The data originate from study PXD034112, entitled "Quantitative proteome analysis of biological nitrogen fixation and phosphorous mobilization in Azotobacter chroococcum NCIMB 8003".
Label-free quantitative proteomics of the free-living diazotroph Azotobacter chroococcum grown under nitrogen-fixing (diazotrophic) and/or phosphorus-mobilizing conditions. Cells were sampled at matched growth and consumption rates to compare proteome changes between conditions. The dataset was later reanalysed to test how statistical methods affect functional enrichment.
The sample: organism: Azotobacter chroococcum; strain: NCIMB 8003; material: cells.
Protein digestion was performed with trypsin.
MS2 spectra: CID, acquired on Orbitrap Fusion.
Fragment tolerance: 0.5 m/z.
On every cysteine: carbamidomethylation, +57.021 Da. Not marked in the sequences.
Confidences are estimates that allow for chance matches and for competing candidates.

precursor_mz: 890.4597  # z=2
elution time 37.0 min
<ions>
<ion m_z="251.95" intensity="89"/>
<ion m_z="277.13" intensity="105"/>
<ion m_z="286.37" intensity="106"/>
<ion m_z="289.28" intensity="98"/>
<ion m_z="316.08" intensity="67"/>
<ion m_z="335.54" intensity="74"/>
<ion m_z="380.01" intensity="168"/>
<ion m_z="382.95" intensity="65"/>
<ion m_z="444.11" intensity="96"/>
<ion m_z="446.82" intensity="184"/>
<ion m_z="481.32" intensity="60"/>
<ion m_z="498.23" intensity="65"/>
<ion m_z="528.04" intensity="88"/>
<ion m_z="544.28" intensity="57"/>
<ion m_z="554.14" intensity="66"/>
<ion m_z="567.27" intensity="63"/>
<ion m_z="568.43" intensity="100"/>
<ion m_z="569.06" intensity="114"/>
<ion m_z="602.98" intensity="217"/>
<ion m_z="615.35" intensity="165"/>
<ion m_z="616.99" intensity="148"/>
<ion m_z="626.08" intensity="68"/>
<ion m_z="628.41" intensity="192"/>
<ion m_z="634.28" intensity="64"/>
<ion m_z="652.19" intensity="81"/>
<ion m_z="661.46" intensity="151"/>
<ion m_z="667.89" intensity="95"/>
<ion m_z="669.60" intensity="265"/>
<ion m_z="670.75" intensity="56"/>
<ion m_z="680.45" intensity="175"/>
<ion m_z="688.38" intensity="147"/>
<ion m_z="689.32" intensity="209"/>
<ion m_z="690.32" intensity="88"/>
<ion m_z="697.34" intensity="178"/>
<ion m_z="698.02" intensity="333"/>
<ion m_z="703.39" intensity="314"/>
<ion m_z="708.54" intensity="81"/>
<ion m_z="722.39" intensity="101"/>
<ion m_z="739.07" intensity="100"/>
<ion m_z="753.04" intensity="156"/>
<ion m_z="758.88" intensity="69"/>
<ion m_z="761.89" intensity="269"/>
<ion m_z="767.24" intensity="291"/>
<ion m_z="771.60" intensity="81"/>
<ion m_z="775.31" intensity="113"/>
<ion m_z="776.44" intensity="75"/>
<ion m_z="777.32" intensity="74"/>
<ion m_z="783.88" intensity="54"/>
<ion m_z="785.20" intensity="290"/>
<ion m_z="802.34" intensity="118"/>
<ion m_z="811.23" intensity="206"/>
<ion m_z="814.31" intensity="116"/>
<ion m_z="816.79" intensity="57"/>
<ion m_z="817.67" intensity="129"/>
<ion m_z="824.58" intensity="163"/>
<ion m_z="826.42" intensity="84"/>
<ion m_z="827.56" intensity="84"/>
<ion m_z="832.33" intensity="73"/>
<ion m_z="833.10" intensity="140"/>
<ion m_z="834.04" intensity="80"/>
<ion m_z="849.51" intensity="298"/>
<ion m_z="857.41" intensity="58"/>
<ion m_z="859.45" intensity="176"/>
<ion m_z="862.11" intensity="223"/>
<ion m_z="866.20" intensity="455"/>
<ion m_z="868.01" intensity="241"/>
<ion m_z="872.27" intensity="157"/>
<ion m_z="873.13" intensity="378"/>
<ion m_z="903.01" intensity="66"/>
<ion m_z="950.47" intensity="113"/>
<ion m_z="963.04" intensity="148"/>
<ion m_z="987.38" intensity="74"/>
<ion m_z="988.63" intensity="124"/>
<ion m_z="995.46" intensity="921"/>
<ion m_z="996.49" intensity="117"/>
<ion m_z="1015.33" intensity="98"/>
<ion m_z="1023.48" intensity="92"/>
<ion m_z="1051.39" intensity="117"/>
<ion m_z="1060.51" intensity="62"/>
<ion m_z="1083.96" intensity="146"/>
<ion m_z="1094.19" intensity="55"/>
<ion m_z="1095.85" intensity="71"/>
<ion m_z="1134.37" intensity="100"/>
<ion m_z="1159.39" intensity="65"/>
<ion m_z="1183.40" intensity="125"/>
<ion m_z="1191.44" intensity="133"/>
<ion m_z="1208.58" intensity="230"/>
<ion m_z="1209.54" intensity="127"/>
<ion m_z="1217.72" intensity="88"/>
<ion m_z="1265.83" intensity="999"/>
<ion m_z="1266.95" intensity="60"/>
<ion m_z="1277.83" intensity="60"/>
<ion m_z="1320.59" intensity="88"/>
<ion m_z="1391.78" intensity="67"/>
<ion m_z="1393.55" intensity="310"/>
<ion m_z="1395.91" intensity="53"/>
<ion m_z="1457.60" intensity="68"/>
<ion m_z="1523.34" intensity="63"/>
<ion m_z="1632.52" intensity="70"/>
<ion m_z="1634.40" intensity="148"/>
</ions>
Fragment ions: 289.28: y3, 444.11: b5, 544.28: a7, 554.14: b7-H2O, 697.34: y14^2+, 703.39: y7, 761.89: y15^2+, 767.24: b9-H2O, 785.20: b9, 814.31: y8-H2O, 832.33: y8, 995.46: y9, 996.49: y9 isotope, 1060.51: b11-NH3, 1208.58: y11, 1209.54: y11 isotope, 1265.83: y12, 1266.95: y12 isotope, 1393.55: y14
Candidate: SAVEGAGNVYESAQKAAK (confident)
Precursor neutral mass: 1778.905 Da; Order not shown by the fragments: S1-V3, N8-V9, S12-K15, A16-K18